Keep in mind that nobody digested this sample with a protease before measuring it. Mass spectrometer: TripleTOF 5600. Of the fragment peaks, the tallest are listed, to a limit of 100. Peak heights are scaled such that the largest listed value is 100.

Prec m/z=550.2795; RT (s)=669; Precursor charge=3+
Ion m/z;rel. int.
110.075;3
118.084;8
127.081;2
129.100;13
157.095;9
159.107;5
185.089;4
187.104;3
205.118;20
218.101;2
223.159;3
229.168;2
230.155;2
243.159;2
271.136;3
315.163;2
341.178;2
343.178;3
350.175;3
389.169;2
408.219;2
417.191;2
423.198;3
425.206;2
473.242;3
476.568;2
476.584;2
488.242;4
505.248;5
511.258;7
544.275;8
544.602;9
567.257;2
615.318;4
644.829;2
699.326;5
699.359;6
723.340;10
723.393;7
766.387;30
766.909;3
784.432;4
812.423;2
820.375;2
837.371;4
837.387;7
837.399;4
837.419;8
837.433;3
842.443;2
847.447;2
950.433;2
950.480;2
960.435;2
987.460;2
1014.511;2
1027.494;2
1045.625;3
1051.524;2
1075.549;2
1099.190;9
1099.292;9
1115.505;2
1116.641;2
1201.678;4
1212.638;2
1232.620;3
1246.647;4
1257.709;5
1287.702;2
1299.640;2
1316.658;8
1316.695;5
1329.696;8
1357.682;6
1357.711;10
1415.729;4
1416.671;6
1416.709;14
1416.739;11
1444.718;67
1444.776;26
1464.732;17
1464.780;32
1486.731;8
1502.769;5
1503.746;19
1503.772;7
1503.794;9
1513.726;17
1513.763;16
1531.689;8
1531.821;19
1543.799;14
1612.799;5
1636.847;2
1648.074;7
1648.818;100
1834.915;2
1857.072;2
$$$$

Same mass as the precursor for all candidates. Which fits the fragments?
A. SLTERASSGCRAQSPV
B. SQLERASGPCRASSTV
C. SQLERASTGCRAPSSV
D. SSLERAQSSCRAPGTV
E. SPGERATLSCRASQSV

E, which is SPGERATLSCRASQSV. The b and y ions that match come to 3 for A, 6 for B, 7 for C, 5 for D and 15 for E.

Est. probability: 99%
Assigned peaks: y1 118.084, a2 157.095, b2 185.089, y2-H2O 187.104, y2 205.118, y3-H2O 315.163, b7-H2O++ 341.178, internal GER 343.178, b7++ 350.175, y5-H2O 473.242, internal PGERA 511.258, p-H2O+++ 544.275, p-NH3+++ 544.602, b12++ 615.318, b7 699.326, b15++ 766.387, a8 784.432, b8 812.423, y8-NH3 820.375, y8 837.387, y9 950.480, y10 1051.524, b13-NH3 1299.640, b13 1316.658, a14 1416.709, b14 1444.718, y14 1464.732, a15 1503.746, b15-H2O 1513.726, b15 1531.689, y15-H2O 1543.799, p 1648.818